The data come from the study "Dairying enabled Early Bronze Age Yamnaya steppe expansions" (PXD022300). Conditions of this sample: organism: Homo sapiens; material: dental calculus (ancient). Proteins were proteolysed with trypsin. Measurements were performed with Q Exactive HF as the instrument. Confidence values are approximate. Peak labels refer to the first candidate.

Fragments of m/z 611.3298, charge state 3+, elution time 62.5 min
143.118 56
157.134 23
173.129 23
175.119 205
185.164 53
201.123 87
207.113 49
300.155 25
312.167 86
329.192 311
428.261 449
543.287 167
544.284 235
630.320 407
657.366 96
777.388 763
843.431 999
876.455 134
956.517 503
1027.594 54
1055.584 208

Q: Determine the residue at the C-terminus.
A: It is arginine (R).

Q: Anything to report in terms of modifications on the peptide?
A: No.

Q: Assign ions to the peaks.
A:
175.119  y1
300.155  internal LAD
312.167  y3-NH3
329.192  y3
428.261  y4
543.287  y5
544.284  b5
630.320  y6
657.366  b6
777.388  y7
843.431  b8
876.455  y8
956.517  b9
1027.594  a10
1055.584  b10

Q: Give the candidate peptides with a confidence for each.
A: RTNTALADLVFSDVPGR [secure]

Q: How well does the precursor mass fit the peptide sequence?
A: Using the theoretical m/z of 611.3269, one obtains an error of +4.8 ppm.

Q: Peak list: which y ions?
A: y1, y3, y4, y5, y6, y7 and y8.

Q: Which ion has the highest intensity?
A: m/z 843.431 is labelled b8, which refers to the first 8 residues (RTNTALAD), charge 1+.

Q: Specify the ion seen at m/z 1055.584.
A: m/z 1055.584 is assigned as b10, that is, the first 10 residues (RTNTALADLV), charge 1+.